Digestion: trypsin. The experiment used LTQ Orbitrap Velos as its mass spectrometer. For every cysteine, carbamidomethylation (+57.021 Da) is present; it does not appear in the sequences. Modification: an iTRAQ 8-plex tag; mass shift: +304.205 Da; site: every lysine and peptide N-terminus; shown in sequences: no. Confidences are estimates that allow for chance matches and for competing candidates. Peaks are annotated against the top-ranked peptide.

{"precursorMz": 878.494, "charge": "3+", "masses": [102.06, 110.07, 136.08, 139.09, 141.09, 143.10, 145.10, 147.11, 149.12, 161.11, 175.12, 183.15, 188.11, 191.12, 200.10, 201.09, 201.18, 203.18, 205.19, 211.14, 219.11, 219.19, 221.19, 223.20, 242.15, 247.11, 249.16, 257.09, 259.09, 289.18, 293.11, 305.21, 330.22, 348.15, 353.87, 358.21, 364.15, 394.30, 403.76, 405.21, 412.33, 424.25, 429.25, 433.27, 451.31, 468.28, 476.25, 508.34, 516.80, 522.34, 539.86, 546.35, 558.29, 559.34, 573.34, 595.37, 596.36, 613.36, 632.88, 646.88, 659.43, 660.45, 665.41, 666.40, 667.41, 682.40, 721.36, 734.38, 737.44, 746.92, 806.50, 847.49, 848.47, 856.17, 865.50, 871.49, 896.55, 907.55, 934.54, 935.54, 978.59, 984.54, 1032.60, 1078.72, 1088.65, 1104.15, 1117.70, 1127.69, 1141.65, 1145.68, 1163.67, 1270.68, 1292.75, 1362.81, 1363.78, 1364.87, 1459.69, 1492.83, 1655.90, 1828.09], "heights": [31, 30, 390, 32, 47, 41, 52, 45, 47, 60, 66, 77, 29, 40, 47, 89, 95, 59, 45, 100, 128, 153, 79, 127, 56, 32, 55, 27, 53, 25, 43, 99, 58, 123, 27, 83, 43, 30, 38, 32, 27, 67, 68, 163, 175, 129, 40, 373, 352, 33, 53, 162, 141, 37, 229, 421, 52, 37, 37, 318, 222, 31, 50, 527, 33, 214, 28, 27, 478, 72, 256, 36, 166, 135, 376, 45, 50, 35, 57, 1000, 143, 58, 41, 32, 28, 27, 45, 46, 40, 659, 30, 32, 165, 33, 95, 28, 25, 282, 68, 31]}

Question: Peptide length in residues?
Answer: The peptide is 18 residues long.

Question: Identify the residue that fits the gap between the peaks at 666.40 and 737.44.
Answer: Gap of 71.04 observed, consistent with residue mass 71.04 for alanine (A).

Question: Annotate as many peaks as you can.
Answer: imm E = 102.06; imm Y = 136.08; int PL-CO = 183.15; int FA-CO = 191.12; int QA = 200.10; int AE = 201.09; int PL = 211.14; int FA = 219.11; int IQ = 242.15; int EY = 293.11; intact tag = 305.21; int FAE = 348.15; int PLF = 358.21; int AEY = 364.15; y(6)-H2O++ = 424.25; int PLFA = 429.25; b(1) = 433.27; y(1) = 451.31; int YIQA = 476.25; y(2) = 508.34; b(2) = 546.35; int PLFAE = 558.29; y(3) = 595.37; b(3) = 659.43; y(4) = 666.40; y(5) = 737.44; b(4) = 806.50; y(6)-H2O = 847.49; y(6)-NH3 = 848.47; y(6) = 865.50; a(5) = 907.55; b(5) = 935.54; y(7) = 978.59; b(6) = 1032.60; y(8) = 1141.65; b(7) = 1145.68; y(9) = 1270.68; b(8) = 1292.75; b(9) = 1363.78; b(10) = 1492.83; b(11) = 1655.90

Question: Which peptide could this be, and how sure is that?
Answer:
* QILFEPLFAEYIQAASGK [0.99]